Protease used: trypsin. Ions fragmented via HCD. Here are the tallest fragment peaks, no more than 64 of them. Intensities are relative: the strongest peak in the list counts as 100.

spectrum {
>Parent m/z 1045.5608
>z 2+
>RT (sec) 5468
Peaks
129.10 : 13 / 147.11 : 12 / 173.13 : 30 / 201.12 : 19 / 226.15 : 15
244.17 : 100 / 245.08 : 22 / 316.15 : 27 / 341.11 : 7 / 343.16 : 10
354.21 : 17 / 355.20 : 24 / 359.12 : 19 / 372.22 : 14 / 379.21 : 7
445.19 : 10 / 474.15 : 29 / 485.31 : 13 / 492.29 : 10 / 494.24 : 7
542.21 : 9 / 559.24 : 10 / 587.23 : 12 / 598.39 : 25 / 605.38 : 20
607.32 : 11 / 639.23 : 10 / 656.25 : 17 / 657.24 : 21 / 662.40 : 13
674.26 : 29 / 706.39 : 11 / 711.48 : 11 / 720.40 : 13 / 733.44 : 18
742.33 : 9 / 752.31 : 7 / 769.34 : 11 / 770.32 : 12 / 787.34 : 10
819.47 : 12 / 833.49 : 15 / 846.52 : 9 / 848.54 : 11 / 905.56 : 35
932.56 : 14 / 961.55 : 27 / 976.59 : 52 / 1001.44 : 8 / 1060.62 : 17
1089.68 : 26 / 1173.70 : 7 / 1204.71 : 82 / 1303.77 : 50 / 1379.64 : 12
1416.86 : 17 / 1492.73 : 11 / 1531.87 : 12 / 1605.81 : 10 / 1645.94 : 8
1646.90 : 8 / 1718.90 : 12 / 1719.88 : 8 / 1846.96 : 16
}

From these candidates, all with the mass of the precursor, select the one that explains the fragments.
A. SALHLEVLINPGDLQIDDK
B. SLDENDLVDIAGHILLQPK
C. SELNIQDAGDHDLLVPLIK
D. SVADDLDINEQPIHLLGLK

B, which is SLDENDLVDIAGHILLQPK. Ion matches (b and y): 3 for A, 27 for B, 2 for C and 1 for D.

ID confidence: 0.99
Annotated peaks:
244.17 → y2
1204.71 → y11
976.59 → y9
1303.77 → y12
905.56 → y8
173.13 → a2
474.15 → int. DEND
674.26 → b6
316.15 → b3
1089.68 → y10
598.39 → y5
355.20 → y3-NH3
245.08 → int. DE
657.24 → b6-NH3
359.12 → int. DEN
201.12 → b2
354.21 → y3-H2O
656.25 → b6-H2O
1416.86 → y13
1846.96 → b17
226.15 → y2-H2O
372.22 → y3
485.31 → y4
129.10 → y1-H2O
770.32 → b7-NH3
1531.87 → y14
1718.90 → b16
1379.64 → b13
147.11 → y1
711.48 → y6
848.54 → y7
1492.73 → b14
769.34 → b7-H2O
787.34 → b7
343.16 → int. NDL
1605.81 → b15
559.24 → b5
445.19 → b4
542.21 → b5-NH3
1001.44 → b9
1645.94 → y15
341.11 → int. DEN-H2O
379.21 → int. IAGH